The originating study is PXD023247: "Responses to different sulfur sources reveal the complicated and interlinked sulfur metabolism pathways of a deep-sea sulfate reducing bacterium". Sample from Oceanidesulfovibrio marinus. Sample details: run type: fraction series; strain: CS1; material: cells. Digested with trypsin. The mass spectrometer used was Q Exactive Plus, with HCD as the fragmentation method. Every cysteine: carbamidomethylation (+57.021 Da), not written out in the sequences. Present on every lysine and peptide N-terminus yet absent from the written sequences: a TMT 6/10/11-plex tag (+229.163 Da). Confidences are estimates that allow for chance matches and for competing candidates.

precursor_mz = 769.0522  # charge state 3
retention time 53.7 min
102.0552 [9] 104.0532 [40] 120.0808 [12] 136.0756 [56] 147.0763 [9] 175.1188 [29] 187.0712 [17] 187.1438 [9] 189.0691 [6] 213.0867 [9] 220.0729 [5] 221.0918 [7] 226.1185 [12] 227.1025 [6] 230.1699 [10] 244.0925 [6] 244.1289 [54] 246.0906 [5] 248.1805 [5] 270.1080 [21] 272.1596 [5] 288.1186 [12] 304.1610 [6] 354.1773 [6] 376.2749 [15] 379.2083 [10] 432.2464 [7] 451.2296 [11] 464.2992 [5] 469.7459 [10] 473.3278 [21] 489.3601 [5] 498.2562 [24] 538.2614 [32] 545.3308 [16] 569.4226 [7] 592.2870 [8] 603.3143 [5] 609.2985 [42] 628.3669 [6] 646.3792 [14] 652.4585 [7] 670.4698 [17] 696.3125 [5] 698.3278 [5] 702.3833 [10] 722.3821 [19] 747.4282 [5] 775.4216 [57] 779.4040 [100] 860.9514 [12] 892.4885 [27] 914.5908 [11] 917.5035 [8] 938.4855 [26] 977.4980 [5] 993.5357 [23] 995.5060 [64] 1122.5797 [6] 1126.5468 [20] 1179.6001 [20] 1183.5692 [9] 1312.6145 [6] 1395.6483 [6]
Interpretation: AMLTEYGMGETLGLASFER
Chance of being right: 0.99
Other contenders: -
Mods: only the fixed ones; Calculated monoisotopic mass: 2304.1333 Da; Precursor mass error: +0.6 ppm; Bonds covered: 17 of 18; Species: Oceanidesulfovibrio marinus; Neutral mass: 2304.135 Da; Stretches of unproven order: A1-M2
Labelled peaks:
102.0552 [9] [immonium E] 104.0532 [40] [immonium M] 120.0808 [12] [immonium F] 136.0756 [56] [immonium Y] 147.0763 [9] [none] 175.1188 [29] [y1] 187.0712 [17] [GE internal] 187.1438 [9] [none] 189.0691 [6] [GM internal] 213.0867 [9] [none] 220.0729 [5] [none] 221.0918 [7] [YG internal] 226.1185 [12] [y3^2+] 227.1025 [6] [none] 230.1699 [10] [cleaved tag] 244.0925 [6] [none] 244.1289 [54] [none] 246.0906 [5] [GMG internal] 248.1805 [5] [none] 270.1080 [21] [GET-18 internal] 272.1596 [5] [TLG internal] 288.1186 [12] [GET internal] 304.1610 [6] [y2] 354.1773 [6] [none] 376.2749 [15] [none] 379.2083 [10] [none] 432.2464 [7] [b2] 451.2296 [11] [y3] 464.2992 [5] [none] 469.7459 [10] [none] 473.3278 [21] [none] 489.3601 [5] [none] 498.2562 [24] [none] 538.2614 [32] [y4] 545.3308 [16] [b3] 569.4226 [7] [none] 592.2870 [8] [none] 603.3143 [5] [none] 609.2985 [42] [y5] 628.3669 [6] [b4-18] 646.3792 [14] [b4] 652.4585 [7] [none] 670.4698 [17] [none] 696.3125 [5] [none] 698.3278 [5] [none] 702.3833 [10] [none] 722.3821 [19] [y6] 747.4282 [5] [a5] 775.4216 [57] [b5] 779.4040 [100] [y7] 860.9514 [12] [none] 892.4885 [27] [y8] 914.5908 [11] [none] 917.5035 [8] [none] 938.4855 [26] [b6] 977.4980 [5] [b7-18] 993.5357 [23] [y9] 995.5060 [64] [b7] 1122.5797 [6] [y10] 1126.5468 [20] [b8] 1179.6001 [20] [y11] 1183.5692 [9] [b9] 1312.6145 [6] [b10] 1395.6483 [6] [b11-18]